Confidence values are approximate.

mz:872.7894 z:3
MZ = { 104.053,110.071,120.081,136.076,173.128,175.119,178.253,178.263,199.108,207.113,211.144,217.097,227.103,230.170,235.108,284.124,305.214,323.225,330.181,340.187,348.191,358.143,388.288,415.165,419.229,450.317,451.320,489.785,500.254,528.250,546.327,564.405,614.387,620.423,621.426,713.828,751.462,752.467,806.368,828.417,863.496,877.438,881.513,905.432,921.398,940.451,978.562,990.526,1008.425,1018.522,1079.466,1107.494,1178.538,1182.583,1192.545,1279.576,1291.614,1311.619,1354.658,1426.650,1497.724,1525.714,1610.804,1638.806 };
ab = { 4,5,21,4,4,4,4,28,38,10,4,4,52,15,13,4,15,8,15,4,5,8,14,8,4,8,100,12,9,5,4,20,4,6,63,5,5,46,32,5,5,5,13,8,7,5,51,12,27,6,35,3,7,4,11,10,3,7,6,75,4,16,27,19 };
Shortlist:
* FSIASDYRLEEDVLPEMGIK(tmtpro), probability 0.99
Formula: C111[13C]7H187N25[15N]2O37S
Monoisotopic mass: 2615.3477 Da
From protein: Serine (or cysteine) peptidase inhibitor, clade A, member 3K (Serpina3k, A0A0R4J0I1)
Order not fixed by the main ion series: F1-S2, S5-R8, L9-E10
Fragment matches: 451.32 (y1+), 564.41 (y2+), 621.43 (y3+), 752.47 (y4+), 881.51 (y5+), 978.56 (y6+), 489.79 (y6++), 546.33 (y7++), 235.11 (b2+), 348.19 (b3+), 419.23 (b4+), 940.45 (b8+), 1182.58 (b10+), 1311.62 (b11+), 1426.65 (b12+), 713.83 (b12++), 1525.71 (b13+), 1638.81 (b14+), 863.50 (y5-H2O+), 217.10 (b2-H2O+), 330.18 (b3-H2O+), 207.11 (a2+), 1497.72 (a13+), 1610.80 (a14+), 199.11 (internal-PE-CO), 211.14 (internal-LP), 227.10 (internal-PE), 340.19 (internal-LPE), 358.14 (internal-PEM), 415.17 (internal-PEMG), 528.25 (internal-PEMGI), 104.05 (imm. M), 120.08 (imm. F), 136.08 (imm. Y), 305.21 (cleaved tag)

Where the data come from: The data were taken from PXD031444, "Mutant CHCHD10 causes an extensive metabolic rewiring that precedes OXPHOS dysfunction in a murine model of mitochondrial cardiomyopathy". The sample analysed here came from Mus musculus. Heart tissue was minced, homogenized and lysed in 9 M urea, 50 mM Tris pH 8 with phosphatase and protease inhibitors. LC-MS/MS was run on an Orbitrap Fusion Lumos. Conditions of this sample: material: heart. enzyme=trypsin. Precursors were fragmented using HCD; instrument: Orbitrap Fusion Lumos.